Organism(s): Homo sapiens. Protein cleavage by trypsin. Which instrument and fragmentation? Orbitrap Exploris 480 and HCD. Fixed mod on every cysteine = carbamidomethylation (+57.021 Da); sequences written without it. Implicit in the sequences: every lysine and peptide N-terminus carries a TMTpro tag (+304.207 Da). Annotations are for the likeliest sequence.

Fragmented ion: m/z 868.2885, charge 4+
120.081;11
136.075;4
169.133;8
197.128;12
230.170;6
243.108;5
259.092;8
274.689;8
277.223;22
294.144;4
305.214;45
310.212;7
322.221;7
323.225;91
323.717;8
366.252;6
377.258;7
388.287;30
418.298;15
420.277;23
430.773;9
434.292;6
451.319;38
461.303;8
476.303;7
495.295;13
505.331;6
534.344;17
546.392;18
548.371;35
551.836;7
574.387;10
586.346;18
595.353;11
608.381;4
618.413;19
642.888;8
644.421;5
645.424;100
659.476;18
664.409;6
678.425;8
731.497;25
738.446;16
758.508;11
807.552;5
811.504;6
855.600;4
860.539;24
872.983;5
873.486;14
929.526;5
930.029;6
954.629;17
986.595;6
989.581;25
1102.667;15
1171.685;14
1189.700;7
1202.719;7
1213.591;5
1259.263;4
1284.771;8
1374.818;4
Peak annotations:
ion	m/z
y1	451.32
y2	548.37
y2(2+)	274.69
y3	645.42
y4	758.51
y6	954.63
b1	418.30
b2	505.33
b3	618.41
b4	731.50
b5	860.54
b6	989.58
b7	1102.67
b8	1189.70
y1-17	434.29
b8-18	1171.69
b9-18	1284.77
int(LPV)	310.21
int(LLK)	659.48
whole tag	305.21
Shortlist:
1. LSLLEELSLAENQLLKLPVLPPK | very high
Theoretical neutral mass: 3469.1357 Da
Mass error: -3.1 ppm
Intensity explained: 48%
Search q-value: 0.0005
Taxon: Homo sapiens
Neutral mass: 3469.125 Da
Residues the ladder does not order: L9-L17, P18-V19